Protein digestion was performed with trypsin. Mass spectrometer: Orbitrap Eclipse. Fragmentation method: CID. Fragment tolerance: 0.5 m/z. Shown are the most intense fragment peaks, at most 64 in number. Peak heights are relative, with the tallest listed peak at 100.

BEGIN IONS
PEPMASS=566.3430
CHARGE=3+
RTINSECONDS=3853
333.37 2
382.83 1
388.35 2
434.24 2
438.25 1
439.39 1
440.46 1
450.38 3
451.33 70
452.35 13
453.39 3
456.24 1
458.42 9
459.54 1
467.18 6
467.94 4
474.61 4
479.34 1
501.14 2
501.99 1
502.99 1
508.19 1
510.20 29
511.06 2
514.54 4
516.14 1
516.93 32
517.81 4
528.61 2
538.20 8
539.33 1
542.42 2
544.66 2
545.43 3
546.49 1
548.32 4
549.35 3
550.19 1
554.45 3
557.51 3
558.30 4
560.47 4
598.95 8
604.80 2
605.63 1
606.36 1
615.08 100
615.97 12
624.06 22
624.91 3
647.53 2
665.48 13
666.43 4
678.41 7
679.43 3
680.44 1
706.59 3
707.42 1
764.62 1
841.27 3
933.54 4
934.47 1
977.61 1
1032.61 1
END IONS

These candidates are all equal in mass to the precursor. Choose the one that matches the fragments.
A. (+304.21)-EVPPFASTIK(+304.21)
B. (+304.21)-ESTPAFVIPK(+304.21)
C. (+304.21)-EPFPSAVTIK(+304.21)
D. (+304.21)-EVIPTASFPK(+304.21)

The answer is C, (+304.21)-EPFPSAVTIK(+304.21). b and y ion matches: 5 for A, 4 for B, 10 for C and 3 for D.

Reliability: firm, 98%
Fragment ions: y1 (451.33), y1 isotope (452.35), b6-18^2 (458.42), y7^2 (510.20), b7^2 (516.93), parent-18^3 (560.47), b9-18^2 (615.08), b9^2 (624.06), y3 (665.48), y3 isotope (666.43), b3 (678.41), b3 isotope (679.43), b6 (933.54), b6 isotope (934.47)